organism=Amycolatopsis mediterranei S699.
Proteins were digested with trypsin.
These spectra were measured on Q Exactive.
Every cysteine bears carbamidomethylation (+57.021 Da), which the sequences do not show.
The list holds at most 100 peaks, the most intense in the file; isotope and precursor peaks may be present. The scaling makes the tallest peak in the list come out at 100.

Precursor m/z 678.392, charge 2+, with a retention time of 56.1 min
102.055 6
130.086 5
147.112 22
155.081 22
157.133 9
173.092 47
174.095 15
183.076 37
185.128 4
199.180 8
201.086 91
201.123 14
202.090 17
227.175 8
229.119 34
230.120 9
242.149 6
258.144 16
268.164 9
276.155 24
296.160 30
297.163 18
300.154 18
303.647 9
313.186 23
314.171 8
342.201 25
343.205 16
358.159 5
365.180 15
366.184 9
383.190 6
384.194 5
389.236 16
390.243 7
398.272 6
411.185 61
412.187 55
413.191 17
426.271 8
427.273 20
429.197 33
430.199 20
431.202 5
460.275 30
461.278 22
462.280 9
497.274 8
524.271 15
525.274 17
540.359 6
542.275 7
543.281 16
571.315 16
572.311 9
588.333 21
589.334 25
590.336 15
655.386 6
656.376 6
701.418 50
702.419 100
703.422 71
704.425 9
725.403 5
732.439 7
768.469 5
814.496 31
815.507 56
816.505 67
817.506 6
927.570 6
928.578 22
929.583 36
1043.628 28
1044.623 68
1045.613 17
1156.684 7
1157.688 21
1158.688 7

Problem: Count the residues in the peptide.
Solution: The peptide has 12 residues.

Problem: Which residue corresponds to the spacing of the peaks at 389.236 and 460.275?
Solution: The distance between the peaks is 71.039, which fits the residue mass of alanine (A), 71.037.

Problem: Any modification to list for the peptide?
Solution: No, there is none to report.

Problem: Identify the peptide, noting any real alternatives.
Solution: EALDLILQAIEK (prob. 99%)

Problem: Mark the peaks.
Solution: 201.086 = b2, 411.185 = b4-H2O, 701.418 = y6, 173.092 = a2, 183.076 = b2-H2O, 229.119 = LD internal, 429.197 = b4, 814.496 = y7, 296.160 = b3-H2O, 460.275 = y4, 342.201 = LDL internal, 276.155 = y2, 313.186 = LQA internal, 147.112 = y1, 588.333 = y5, 430.199 = b4 M+1, 300.154 = ALD internal, 202.090 = b2 M+1, 258.144 = y2-H2O, 389.236 = y3, 174.095 = a2 M+1, 524.271 = b5-H2O, 201.123 = LD-CO internal, 230.120 = LD internal M+1, 157.133 = AL-CO internal, 426.271 = ILQA internal, 227.175 = LI internal, 199.180 = LI-CO internal, 314.171 = b3, 390.243 = y3 M+1, 542.275 = b5, 102.055 = a1, 242.149 = LQ internal, 130.086 = y1-NH3, 431.202 = b4 M+2, 185.128 = AL internal

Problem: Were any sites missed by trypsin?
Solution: None.

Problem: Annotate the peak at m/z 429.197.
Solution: Peak m/z 429.197 -> b4: the first 4 residues (EALD), charge 1+.